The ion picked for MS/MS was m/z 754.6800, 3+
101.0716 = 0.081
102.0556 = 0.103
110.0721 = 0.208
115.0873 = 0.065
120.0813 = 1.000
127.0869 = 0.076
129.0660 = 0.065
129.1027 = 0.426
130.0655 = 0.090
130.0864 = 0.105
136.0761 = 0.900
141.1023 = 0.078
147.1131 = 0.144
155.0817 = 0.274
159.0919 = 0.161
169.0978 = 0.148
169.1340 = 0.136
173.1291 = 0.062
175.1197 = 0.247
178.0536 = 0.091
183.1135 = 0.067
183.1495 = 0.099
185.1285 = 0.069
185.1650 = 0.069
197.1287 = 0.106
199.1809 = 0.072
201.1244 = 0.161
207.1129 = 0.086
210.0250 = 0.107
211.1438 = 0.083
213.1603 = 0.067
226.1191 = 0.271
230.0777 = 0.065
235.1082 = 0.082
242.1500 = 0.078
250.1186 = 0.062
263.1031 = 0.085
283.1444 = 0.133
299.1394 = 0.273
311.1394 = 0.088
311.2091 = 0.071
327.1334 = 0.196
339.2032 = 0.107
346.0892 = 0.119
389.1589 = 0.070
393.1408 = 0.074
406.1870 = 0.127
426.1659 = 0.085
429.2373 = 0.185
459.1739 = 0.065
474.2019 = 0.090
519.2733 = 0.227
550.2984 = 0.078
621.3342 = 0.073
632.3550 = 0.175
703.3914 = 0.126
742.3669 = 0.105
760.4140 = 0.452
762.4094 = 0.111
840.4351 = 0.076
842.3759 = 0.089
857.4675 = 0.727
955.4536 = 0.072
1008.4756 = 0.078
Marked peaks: {"y1": 175.1197, "y3": 406.1870, "y4": 519.2733, "y5": 632.3550, "y6": 703.3914, "y7": 760.4140, "y8": 857.4675, "y8 2+": 429.2373, "b2": 327.1334, "b3": 474.2019, "y3-NH3": 389.1589, "y8-NH3": 840.4351, "a2": 299.1394, "internal GA-CO": 101.0716, "internal PG-CO": 127.0869, "internal GA": 129.0660, "internal PG": 155.0817, "internal LP-CO": 183.1495, "internal AL": 185.1285, "internal LP": 211.1438, "internal PGA": 226.1191, "internal FD-CO": 235.1082, "internal GAL": 242.1500, "internal FD": 263.1031, "internal YF-CO": 283.1444, "internal YF": 311.1394, "internal LPGA": 339.2032, "internal FYD": 426.1659, "imm. F": 120.0813, "imm. Y": 136.0761}
Assignment: YYFYDN(deam)YFDLPGALLC(cam)AR (95%)
Modified residues: deamidation on N6 and carbamidomethylation on C16 | Calculated monoisotopic mass: 2261.0139 Da | Precursor error: +1.9 ppm | Explained intensity: 64% | Bond coverage: 9 of 17 | From protein: 5'-nucleotidase domain-containing protein 1 (NT5DC1, Q5TFE4) | Measured neutral mass: 2261.018 Da

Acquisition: The sample analysed here came from Homo sapiens. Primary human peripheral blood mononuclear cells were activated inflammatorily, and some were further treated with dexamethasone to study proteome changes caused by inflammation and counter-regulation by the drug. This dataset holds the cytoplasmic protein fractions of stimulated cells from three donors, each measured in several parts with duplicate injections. Digestion: trypsin. For these spectra the fragmentation method was HCD.